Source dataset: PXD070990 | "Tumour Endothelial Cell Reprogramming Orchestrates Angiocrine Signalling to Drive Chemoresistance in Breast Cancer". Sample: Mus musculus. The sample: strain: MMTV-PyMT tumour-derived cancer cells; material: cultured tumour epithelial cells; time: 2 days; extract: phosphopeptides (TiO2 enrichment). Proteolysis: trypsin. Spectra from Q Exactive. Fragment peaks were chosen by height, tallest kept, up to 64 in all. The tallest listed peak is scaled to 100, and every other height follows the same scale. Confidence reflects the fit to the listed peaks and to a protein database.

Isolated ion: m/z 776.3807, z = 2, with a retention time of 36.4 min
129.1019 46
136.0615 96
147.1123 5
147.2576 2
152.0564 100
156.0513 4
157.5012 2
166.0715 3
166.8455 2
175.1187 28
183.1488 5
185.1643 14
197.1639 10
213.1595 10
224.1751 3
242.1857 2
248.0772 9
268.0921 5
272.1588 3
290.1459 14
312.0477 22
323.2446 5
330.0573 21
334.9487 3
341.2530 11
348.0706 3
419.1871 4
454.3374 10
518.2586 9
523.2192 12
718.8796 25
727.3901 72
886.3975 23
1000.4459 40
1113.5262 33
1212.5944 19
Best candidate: KLVINGGNGT[Phospho]VEDR (0.99)
Modified residues: phosphorylation on T10
Elemental formula: C61H107N20O25P
Cleavages seen: 7 of 13
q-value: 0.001
Ion assignments:
175.1187  y1+
290.1459  y2+
419.1871  y3+
518.2586  y4+
242.1857  b2+
341.2530  b3+
454.3374  b4+
886.3975  y9-H3PO4+
1000.4459  y10-H3PO4+
1113.5262  y11-H3PO4+
1212.5944  y12-H3PO4+
224.1751  b2-H2O+
323.2446  b3-H2O+
727.3901  precursor-H3PO4++
185.1643  int(LV-CO)
213.1595  int(LV)